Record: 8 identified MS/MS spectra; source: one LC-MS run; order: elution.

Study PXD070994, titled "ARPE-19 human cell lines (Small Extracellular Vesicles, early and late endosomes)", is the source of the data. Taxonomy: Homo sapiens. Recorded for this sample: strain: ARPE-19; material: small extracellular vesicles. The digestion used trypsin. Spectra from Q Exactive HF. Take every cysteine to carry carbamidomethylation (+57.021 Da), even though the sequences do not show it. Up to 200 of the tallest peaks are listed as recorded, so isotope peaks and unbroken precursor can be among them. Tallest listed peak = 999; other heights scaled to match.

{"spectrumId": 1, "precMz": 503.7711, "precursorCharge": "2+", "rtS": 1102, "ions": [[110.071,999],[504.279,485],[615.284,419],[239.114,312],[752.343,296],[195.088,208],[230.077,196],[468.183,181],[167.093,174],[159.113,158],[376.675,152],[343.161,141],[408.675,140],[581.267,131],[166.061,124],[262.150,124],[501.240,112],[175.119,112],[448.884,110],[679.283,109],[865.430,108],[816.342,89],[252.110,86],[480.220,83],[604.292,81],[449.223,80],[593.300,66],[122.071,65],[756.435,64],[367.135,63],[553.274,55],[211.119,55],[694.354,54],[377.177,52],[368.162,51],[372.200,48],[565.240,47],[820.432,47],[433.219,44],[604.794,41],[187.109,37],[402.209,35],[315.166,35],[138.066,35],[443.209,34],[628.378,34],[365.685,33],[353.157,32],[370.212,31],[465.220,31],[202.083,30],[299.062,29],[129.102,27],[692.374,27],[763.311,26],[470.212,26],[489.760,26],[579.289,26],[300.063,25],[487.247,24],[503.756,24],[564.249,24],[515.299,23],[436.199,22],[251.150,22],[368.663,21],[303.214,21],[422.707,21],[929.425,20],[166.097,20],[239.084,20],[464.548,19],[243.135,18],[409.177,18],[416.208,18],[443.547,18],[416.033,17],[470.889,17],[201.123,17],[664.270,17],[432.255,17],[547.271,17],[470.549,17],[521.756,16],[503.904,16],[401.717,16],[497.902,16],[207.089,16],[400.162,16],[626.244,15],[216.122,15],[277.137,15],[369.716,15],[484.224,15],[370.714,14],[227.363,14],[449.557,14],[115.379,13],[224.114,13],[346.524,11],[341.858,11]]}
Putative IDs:
1. SVQLM(ox)EKR 90%
Mods: oxidation on M5; Elemental formula: C41H75N13O14S; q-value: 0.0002; Protein match: Complement C3 (C3, Q2UVX4); Residues the ladder does not order: S1-V2
Marked peaks: 175.119 y1, 303.214 y2, 432.255 y3, 579.289 y4, 692.374 y5, 820.432 y6, 187.109 b2, 315.166 b3, 628.378 y5-64, 756.435 y6-64, 401.717 y6-18^2+, 402.209 y6-17^2+, 159.113 a2

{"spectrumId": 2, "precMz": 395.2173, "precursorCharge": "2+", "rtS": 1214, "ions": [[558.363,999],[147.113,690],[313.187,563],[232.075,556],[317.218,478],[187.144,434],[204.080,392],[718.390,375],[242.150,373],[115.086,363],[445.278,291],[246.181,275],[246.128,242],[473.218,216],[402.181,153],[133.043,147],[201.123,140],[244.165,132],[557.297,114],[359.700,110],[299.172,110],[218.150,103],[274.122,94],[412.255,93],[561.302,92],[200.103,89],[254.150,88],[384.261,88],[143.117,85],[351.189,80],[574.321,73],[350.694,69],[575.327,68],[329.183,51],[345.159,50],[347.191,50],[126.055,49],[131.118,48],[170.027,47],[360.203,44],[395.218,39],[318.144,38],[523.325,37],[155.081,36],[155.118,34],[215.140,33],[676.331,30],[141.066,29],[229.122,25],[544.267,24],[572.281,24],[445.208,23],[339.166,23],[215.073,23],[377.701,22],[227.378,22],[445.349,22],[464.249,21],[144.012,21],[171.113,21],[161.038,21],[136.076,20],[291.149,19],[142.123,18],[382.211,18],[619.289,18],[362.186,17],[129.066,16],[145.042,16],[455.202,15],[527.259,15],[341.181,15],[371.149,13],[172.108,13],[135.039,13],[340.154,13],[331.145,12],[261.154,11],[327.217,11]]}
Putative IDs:
1. ACLQAVK 99%
Mods: only the fixed ones; Elemental formula: C33H60N10O10S; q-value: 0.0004; Protein match: Tetraspanin-4 (TSPAN4, O14817); Residues the ladder does not order: none
Marked peaks: 147.113 y1, 246.181 y2, 317.218 y3, 445.278 y4, 558.363 y5, 718.390 y6, 359.700 y6^2+, 232.075 b2, 345.159 b3, 473.218 b4, 351.189 y6-17^2+, 204.080 a2, 395.218 p^2+, 143.117 AV-28 internal, 171.113 AV internal, 172.108 QA-28 internal, 200.103 QA internal, 242.150 LQ internal, 246.128 CL-28 internal, 274.122 CL internal, 299.172 QAV internal, 313.187 LQA internal, 402.181 CLQ internal, 412.255 LQAV internal, 133.043 C(cam) immonium, 360.203 y6^2+ iso1

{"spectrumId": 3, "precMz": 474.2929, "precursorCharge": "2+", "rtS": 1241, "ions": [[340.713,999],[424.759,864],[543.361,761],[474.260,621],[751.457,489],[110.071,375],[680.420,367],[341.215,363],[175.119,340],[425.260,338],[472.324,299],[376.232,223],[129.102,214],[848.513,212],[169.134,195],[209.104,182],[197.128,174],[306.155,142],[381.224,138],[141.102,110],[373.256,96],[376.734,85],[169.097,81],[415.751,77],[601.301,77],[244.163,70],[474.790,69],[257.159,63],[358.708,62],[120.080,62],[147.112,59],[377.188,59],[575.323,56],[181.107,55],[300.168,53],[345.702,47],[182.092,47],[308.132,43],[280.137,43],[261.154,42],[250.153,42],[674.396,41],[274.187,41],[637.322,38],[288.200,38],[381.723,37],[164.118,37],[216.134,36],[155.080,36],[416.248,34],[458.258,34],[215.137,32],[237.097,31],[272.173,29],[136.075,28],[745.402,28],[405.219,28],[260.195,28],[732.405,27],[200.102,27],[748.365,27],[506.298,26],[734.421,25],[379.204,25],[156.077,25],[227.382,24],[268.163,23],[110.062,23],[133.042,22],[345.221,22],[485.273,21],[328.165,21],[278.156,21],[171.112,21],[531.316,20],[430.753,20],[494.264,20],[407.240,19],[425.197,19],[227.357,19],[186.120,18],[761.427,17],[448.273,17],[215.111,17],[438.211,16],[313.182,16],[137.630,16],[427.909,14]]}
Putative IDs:
1. VPAHAVVVR 99%
Mods: none; Elemental formula: C43H74N14O10; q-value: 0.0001; Protein match: Melanotransferrin (MELTF, P08582); Residues the ladder does not order: none
Marked peaks: 175.119 y1, 274.187 y2, 373.256 y3, 472.324 y4, 543.361 y5, 680.420 y6, 340.713 y6^2+, 751.457 y7, 376.232 y7^2+, 848.513 y8, 424.759 y8^2+, 197.128 b2, 268.163 b3, 674.396 b7, 257.159 y2-17, 416.248 y8-17^2+, 250.153 b3-18, 169.134 a2, 141.102 PA-28 internal, 169.097 PA internal, 171.112 AV internal, 181.107 AH-28 internal, 209.104 AH internal, 306.155 PAH internal, 407.240 HAVV internal, 110.071 H immonium, 341.215 y6^2+ iso1, 376.734 y7^2+ iso1, 425.260 y8^2+ iso1

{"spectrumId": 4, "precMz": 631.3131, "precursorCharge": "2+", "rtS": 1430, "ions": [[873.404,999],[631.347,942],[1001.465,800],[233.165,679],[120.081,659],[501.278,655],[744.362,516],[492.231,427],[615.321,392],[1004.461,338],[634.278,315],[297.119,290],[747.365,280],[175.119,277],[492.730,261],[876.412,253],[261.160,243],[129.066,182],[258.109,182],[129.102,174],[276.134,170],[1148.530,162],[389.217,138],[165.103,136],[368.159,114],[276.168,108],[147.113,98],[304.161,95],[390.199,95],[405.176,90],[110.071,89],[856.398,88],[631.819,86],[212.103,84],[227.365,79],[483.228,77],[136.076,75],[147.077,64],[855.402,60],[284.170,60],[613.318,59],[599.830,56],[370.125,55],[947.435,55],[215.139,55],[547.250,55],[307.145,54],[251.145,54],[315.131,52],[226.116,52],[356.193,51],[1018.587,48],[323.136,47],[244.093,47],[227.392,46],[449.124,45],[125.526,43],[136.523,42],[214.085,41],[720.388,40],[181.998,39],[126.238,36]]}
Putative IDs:
1. IFQEENPQTR 99%
Mods: none; Elemental formula: C54H84N16O19; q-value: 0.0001; Residues the ladder does not order: P7-Q8
Marked peaks: 175.119 y1, 276.168 y2, 501.278 y4, 615.321 y5, 744.362 y6, 873.404 y7, 1001.465 y8, 1148.530 y9, 261.160 b2, 389.217 b3, 855.402 y7-18, 492.231 y8-18^2+, 233.165 a2, 212.103 NP internal, 244.093 EN internal, 258.109 QE internal, 276.134 FQ internal, 405.176 FQE internal, 120.081 F immonium, 492.730 y8-18^2+ iso1

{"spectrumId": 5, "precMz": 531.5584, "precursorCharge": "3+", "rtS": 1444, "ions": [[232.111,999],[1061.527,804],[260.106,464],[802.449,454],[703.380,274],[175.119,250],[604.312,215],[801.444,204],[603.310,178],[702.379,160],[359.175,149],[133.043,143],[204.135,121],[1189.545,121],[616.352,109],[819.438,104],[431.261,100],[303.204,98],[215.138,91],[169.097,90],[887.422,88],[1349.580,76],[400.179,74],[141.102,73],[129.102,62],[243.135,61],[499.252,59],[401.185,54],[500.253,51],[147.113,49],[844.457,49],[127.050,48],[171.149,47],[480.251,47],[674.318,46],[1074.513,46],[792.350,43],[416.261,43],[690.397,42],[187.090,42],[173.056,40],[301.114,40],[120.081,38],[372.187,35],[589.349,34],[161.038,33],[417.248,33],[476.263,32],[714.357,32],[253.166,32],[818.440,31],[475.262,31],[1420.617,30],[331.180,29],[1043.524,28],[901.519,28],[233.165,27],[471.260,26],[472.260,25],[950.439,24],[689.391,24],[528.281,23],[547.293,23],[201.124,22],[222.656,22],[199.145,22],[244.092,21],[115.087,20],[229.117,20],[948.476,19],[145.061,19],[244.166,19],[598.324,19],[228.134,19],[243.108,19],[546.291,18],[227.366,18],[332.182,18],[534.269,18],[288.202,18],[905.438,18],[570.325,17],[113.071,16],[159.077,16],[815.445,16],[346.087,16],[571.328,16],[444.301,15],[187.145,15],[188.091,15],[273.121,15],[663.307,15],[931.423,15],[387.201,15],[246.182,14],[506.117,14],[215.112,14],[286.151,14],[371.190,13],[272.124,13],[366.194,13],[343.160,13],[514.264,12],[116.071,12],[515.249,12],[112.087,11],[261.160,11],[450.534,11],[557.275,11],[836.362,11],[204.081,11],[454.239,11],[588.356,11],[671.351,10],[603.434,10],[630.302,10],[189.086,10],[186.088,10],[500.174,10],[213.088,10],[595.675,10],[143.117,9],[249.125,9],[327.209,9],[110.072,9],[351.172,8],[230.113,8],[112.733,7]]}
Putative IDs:
1. GDACDDDIDGDRIR 90%
Mods: only the fixed ones; Elemental formula: C60H97N21O28S; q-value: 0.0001; Protein match: Cartilage oligomeric matrix protein (COMP, P49747); Residues the ladder does not order: G1-D2, G10-D11
Marked peaks: 175.119 y1, 288.202 y2, 444.301 y3, 222.656 y3^2+, 616.352 y5, 366.194 y6^2+, 844.457 y7, 480.251 y8^2+, 1074.513 y9, 1189.545 y10, 1349.580 y11, 1420.617 y12, 173.056 b2, 244.092 b3, 714.357 y6-17, 145.061 a2, 112.087 R-17 immonium, 133.043 C(cam) immonium
Probably mixed in: CVVVGDGAVGK/2 at m/z 530.78, with 147.113 y1, 204.135 y2, 260.106 b2, 303.204 y3, 359.175 b3, 431.261 y5, 546.291 y6, 603.310 y7, 702.379 y8, 801.444 y9

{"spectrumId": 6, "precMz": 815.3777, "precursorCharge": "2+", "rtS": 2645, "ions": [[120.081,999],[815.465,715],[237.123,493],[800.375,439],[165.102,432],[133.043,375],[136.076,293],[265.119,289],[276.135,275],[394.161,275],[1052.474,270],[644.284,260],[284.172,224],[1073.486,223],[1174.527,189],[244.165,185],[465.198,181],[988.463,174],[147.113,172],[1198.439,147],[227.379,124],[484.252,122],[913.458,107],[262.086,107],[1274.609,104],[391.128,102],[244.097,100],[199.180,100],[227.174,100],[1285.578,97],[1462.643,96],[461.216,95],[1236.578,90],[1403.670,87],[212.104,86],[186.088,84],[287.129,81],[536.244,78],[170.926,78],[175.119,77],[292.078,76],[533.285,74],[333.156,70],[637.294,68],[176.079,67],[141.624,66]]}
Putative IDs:
1. TYEAIGEM(ox)FAEQPK 90%
Mods: oxidation on M8; Elemental formula: C72H108N16O25S; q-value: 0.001; Protein match: Sorting nexin-33 (SNX33, Q8WV41); Residues the ladder does not order: T1-Y2, G6-Q12
Marked peaks: 147.113 y1, 244.165 y2, 1052.474 y9, 265.119 b2, 394.161 b3, 465.198 b4, 237.123 a2, 120.081 F immonium, 136.076 Y immonium
Probably mixed in: FQGQTCEMCQTCLGVCAEHK/3 at m/z 815.33, with 276.135 b2, 284.172 y2, 333.156 b3, 461.216 b4, 484.252 y4, 644.284 y5, 800.375 y7, 913.458 y8, 1073.486 y9

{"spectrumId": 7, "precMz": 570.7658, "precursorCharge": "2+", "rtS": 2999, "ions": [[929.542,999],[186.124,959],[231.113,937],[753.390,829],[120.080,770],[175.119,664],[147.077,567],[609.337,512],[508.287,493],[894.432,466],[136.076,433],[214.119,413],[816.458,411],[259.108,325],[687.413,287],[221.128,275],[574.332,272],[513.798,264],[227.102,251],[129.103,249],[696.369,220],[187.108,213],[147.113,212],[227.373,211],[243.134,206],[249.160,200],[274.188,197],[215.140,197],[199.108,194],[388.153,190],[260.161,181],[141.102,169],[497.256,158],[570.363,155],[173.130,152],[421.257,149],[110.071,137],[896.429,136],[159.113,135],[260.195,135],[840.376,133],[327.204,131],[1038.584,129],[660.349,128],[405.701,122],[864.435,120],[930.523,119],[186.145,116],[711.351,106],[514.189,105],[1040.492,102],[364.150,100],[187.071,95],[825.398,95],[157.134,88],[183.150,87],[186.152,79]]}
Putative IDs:
1. (pyro)-QFEGSTSFVR 90%
Mods: cyclisation to pyroglutamate on the N-terminus; Elemental formula: C51H73N13O17; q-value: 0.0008; Protein match: Syntaxin-binding protein 6 (STXBP6, Q8NFX7); Residues the ladder does not order: Q1-F2
Marked peaks: 175.119 y1, 274.188 y2, 421.257 y3, 508.287 y4, 609.337 y5, 696.369 y6, 753.390 y7, 259.108 b2, 388.153 b3, 514.189 b5-18, 231.113 a2, 120.080 F immonium

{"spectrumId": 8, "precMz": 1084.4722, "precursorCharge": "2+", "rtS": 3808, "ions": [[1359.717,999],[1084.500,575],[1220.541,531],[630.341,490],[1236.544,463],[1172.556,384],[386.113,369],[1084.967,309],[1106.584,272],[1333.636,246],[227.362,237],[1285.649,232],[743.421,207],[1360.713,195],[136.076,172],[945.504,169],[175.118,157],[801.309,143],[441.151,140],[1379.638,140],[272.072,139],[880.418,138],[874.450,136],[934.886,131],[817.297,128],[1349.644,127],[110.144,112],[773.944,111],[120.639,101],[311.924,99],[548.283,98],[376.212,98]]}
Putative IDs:
1. ECNM(ox)GNLICDAMINNNLR 90%
Mods: oxidation on M4; Elemental formula: C84H142N28O31S4; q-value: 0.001; Protein match: 5'-nucleotidase (NT5E, P21589); Residues the ladder does not order: E1-L7, C9-D10, N14-L17
Marked peaks: 175.118 y1, 630.341 y5, 743.421 y6, 874.450 y7, 945.504 y8, 1220.541 y10, 1333.636 y11, 272.072 b2-18, 386.113 b3-18, 817.297 b7-18